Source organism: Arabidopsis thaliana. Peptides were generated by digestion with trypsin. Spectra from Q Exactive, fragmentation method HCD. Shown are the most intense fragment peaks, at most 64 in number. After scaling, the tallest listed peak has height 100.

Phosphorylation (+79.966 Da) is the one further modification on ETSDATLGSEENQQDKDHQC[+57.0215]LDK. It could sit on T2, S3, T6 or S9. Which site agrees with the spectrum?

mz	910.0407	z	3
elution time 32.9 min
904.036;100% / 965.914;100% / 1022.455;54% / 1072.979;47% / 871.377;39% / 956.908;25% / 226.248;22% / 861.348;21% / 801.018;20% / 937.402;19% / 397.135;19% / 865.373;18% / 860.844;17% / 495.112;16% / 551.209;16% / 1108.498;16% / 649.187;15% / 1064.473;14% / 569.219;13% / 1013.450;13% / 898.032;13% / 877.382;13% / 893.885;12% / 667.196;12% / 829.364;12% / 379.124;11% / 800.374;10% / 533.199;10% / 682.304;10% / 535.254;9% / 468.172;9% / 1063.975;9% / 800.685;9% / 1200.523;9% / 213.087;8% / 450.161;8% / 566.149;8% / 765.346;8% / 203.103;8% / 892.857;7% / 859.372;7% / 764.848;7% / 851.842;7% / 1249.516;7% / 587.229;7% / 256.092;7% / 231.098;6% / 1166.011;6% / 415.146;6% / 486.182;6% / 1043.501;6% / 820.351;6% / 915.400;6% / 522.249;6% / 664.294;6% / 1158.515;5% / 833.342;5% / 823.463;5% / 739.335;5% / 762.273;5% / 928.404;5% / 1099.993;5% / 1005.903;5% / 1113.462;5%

S3, not T2, is consistent with b(2) at 231.098 and y(21)++ at 1249.516. It is S3, and not T6, that fits y(18)++ at 1072.979, y(19)++ at 1108.498 and y(20)++ at 1166.011. Compatible with y(16)++ at 965.914, y(17)++ at 1022.455 and y(18)++ at 1072.979: S3. Not compatible: S9. The answer is S3, corresponding to ETS[+79.9663]DATLGSEENQQDKDHQC[+57.0215]LDK.

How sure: high
Peak identities: [(203.103, "a(2)"), (213.087, "b(2)-H2O"), (231.098, "b(2)"), (415.146, "b(4)-H3PO4"), (486.182, "b(5)-H3PO4"), (495.112, "b(4)-H2O"), (522.249, "y(8)++"), (535.254, "y(4)"), (566.149, "b(5)-H2O"), (587.229, "b(6)-H3PO4"), (667.196, "b(6)-H2O"), (764.848, "y(12)++"), (765.346, "y(12)++ iso1"), (800.374, "y(6)"), (829.364, "y(13)++"), (833.342, "y(21)+++"), (877.382, "precursor-H3PO4+++"), (893.885, "y(14)++"), (904.036, "precursor-H2O+++"), (915.400, "y(7)"), (928.404, "y(15)-H2O++"), (937.402, "y(15)++"), (956.908, "y(16)-H2O++"), (965.914, "y(16)++"), (1013.450, "y(17)-H2O++"), (1022.455, "y(17)++"), (1043.501, "y(8)"), (1063.975, "y(18)-H2O++"), (1064.473, "y(18)-NH3++"), (1072.979, "y(18)++"), (1099.993, "y(19)-NH3++"), (1108.498, "y(19)++"), (1158.515, "y(9)"), (1166.011, "y(20)++"), (1200.523, "y(21)-H3PO4++"), (1249.516, "y(21)++")]